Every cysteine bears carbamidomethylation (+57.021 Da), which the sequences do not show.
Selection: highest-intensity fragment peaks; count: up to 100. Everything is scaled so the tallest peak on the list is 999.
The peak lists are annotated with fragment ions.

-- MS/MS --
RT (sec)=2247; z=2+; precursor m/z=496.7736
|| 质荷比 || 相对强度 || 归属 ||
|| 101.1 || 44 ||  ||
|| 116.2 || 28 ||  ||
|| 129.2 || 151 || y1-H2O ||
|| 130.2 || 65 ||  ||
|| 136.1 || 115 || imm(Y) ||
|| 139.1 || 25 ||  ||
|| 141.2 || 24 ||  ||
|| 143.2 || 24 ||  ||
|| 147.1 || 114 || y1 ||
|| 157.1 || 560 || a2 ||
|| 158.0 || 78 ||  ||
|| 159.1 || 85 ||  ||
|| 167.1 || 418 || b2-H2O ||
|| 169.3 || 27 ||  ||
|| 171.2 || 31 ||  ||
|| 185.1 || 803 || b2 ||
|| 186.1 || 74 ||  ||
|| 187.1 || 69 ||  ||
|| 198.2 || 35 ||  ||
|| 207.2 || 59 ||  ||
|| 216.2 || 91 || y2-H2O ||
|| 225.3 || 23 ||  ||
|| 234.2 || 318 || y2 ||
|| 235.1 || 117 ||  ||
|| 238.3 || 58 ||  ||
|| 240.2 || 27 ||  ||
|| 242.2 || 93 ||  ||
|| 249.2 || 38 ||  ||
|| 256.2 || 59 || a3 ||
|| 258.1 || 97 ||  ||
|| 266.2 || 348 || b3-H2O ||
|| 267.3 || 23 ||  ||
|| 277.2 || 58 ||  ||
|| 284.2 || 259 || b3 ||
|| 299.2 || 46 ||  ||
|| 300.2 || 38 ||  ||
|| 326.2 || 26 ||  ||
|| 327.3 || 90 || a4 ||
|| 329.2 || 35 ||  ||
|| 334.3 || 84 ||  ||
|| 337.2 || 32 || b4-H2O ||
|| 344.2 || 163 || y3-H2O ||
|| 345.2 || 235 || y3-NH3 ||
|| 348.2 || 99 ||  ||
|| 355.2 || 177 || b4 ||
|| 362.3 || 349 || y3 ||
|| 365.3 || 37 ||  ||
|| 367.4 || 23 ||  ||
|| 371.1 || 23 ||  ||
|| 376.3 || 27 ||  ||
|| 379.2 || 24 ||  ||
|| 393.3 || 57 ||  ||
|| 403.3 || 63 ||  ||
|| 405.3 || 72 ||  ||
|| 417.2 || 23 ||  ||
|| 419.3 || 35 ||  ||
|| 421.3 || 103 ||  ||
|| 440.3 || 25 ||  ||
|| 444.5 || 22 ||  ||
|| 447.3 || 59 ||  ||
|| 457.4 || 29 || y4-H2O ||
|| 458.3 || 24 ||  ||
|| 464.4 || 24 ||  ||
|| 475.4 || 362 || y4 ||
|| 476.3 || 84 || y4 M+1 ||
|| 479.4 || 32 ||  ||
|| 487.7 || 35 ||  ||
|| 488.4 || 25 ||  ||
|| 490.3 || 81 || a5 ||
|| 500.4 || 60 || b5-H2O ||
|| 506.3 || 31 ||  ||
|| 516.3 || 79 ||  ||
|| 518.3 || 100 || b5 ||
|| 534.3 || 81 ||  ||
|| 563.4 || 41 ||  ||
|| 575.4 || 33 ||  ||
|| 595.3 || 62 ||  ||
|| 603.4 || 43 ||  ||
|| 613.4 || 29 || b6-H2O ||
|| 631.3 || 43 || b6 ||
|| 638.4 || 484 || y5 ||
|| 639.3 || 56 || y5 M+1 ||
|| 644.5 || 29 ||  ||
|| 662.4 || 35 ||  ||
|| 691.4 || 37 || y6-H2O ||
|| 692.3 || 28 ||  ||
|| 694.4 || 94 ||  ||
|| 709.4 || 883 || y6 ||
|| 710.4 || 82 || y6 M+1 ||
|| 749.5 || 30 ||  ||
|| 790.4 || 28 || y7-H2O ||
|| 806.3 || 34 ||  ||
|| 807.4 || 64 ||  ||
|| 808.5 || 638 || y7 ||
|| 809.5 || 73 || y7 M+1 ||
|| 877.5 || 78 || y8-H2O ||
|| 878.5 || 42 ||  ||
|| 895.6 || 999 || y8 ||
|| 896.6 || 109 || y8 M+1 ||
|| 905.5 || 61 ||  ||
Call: PSVAYLQSK
Estimated confidence: confident
Elemental formula: C45H73N11O14
Theoretical neutral mass: 991.5338 Da
Precursor mass error: -1.2 ppm
Matched intensity: 74%
Bonds covered: 8 of 8
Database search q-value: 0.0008
Precursor neutral mass: 991.533 Da
Order not fixed by the main ion series: none

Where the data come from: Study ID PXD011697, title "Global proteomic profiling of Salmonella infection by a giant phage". Conditions of this sample: organism: Salmonella enterica serovar Typhimurium; material: cells; medium: M9CA medium with glucose. Cleaved with trypsin. Acquisition was done on Orbitrap Fusion Lumos. Fragment m/z values are accurate only to about 0.5.